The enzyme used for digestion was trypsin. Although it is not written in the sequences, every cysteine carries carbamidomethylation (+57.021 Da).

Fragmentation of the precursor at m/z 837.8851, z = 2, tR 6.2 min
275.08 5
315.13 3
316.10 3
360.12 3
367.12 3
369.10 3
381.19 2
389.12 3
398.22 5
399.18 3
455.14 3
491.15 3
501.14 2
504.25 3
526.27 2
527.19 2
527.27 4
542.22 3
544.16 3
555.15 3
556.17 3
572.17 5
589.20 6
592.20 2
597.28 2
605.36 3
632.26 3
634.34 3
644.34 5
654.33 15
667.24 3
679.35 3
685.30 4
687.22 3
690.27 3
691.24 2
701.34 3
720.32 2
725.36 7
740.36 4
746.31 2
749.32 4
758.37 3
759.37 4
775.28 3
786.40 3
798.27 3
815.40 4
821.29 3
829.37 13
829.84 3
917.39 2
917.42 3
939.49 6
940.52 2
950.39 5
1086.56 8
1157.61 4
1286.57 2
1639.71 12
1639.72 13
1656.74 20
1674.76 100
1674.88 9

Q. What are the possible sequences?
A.
#1 CNNEAFTLAQQHNK | very high, 99%

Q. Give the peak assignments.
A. b2 (275.08), internal-NEA (315.13), y3-NH3 (381.19), b3 (389.12), y3 (398.22), b4-NH3 (501.14), y4 (526.27), b5-NH3 (572.17), b5 (589.20), y5 (654.33), y6 (725.36), precursor-NH3^2 (829.37), y8 (939.49), b8 (950.39), y9 (1086.56), y10 (1157.61), precursor (1674.76)